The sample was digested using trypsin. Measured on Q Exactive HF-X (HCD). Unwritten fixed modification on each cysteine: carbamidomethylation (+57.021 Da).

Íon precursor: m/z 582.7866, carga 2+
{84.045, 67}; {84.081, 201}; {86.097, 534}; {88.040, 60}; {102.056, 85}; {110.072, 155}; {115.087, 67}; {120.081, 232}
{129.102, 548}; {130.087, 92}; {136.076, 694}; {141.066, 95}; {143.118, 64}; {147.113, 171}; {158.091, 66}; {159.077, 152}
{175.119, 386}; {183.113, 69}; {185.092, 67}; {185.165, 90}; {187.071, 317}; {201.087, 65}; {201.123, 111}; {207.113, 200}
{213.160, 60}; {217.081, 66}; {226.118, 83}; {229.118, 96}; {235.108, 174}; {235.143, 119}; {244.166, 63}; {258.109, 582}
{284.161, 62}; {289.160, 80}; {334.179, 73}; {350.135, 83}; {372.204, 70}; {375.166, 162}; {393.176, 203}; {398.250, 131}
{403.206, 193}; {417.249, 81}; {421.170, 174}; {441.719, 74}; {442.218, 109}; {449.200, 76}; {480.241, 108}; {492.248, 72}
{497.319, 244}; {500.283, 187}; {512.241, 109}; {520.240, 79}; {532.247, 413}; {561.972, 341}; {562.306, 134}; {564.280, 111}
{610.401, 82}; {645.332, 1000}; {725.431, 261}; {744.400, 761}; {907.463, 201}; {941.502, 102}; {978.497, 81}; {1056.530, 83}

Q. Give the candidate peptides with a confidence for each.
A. ADAYVIENGGR (confident, 99%)

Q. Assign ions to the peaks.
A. 175.119 -> y1, 289.160 -> y3, 403.206 -> y4, 532.247 -> y5, 645.332 -> y6, 744.400 -> y7, 907.463 -> y8, 978.497 -> y9, 187.071 -> b2, 258.109 -> b3, 421.170 -> b4, 520.240 -> b5, 158.091 -> y1-NH3, 159.077 -> a2, 393.176 -> a4, 492.248 -> a5, 185.165 -> VI-CO internal, 207.113 -> AY-CO internal, 213.160 -> VI internal, 235.108 -> AY internal, 334.179 -> AYV internal, 350.135 -> DAY internal, 449.200 -> DAYV internal, 84.045 -> imm(E-H2O), 86.097 -> imm(L/I), 88.040 -> imm(D), 102.056 -> imm(E), 136.076 -> imm(Y)

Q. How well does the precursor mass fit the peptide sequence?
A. Taking 582.7858 as the calculated m/z, the error equals +1.3 ppm.